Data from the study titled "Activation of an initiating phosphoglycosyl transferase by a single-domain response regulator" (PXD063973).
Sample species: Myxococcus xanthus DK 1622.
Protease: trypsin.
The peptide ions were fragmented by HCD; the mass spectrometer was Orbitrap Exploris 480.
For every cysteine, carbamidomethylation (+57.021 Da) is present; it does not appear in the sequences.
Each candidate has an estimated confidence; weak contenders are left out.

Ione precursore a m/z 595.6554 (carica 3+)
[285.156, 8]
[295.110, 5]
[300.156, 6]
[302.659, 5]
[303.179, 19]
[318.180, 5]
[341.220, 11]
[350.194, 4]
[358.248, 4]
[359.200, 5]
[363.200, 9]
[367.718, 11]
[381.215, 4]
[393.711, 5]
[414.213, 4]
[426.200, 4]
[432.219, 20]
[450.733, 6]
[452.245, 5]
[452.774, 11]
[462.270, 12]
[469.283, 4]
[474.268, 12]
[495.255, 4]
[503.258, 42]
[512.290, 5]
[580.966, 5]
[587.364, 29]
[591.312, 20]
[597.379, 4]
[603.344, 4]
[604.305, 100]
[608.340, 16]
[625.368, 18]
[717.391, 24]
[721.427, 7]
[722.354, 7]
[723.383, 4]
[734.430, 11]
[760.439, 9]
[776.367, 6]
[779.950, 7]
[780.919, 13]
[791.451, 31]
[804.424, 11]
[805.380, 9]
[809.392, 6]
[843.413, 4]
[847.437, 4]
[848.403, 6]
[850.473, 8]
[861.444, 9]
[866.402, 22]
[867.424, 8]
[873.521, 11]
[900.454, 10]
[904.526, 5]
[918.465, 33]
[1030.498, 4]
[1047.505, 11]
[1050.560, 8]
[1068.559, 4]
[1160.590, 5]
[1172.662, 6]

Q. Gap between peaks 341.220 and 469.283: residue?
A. They sit 128.063 apart, and that matches glutamine (Q) (residue mass 128.059).

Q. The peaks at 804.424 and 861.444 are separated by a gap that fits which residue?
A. Observed 57.020, residue mass 57.021, matched to glycine (G).

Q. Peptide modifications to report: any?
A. Modifications to report: none.

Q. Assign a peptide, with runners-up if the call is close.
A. LNLQGVLEGGSLTAEQR - 0.99

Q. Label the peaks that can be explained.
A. {"604.305": "y5", "503.258": "y4", "918.465": "y9", "717.391": "y6", "432.219": "y3", "303.179": "y2", "625.368": "b6", "608.340": "b6-NH3", "1047.505": "y10", "341.220": "b3", "804.424": "y7", "900.454": "y9-H2O", "861.444": "y8", "285.156": "internal-QGV", "850.473": "b8-NH3", "1050.560": "b11-H2O", "721.427": "b7-NH3", "300.156": "internal-LEG", "450.733": "y9-H2O^2", "393.711": "y7-H2O^2", "359.200": "y6^2", "1160.590": "y11", "452.245": "b4-NH3", "302.659": "y5^2", "1068.559": "b11", "469.283": "b4", "350.194": "y6-H2O^2", "414.213": "y3-H2O"}
Likely co-fragmented peptide: IFDSLNDLGSMEVSTR [z=3] - y3 363.200, y4 462.270, y5 591.312, y6 722.354, y8 866.402